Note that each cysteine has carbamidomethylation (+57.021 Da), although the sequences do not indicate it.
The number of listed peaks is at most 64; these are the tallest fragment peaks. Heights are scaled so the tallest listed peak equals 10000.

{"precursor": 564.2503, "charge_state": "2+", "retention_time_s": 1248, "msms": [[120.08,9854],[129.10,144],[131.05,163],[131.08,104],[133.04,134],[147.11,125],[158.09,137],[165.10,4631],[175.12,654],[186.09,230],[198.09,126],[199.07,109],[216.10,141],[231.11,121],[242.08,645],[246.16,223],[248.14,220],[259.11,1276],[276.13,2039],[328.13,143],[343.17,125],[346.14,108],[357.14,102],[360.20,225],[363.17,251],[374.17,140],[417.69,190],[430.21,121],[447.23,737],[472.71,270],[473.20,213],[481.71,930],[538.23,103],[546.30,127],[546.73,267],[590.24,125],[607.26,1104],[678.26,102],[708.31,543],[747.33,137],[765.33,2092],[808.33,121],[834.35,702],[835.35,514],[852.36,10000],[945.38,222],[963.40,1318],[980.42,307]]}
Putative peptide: FQSGTCSNAR
Chance of being right: 99%
PTMs: only the fixed ones
Formula: C44H70N16O17S
Precursor mass error: +3.1 ppm
Neutral mass: 1126.486 Da
Peaks accounted for:
175.12,y1
246.16,y2
360.20,y3
447.23,y4
607.26,y5
708.31,y6
765.33,y7
852.36,y8
980.42,y9
276.13,b2
363.17,b3
158.09,y1-NH3
343.17,y3-NH3
430.21,y4-NH3
374.17,y7-H2O++
834.35,y8-H2O
417.69,y8-H2O++
963.40,y9-NH3
481.71,y9-H2O++
259.11,b2-NH3
346.14,b3-NH3
248.14,a2
198.09,QS-H2O internal
216.10,QS internal
120.08,immonium F
133.04,immonium C(cam)

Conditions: Source organism: Bombyx mori. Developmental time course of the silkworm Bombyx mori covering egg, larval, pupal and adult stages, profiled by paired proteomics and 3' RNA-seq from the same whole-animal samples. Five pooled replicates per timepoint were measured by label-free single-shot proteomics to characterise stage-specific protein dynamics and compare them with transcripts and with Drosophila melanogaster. Experimental condition: material: whole animal; time: pupa, day 3 post-pupation; stage: pupa. Digestion enzyme: trypsin. Instrument = Orbitrap Exploris 480; fragmentation = HCD.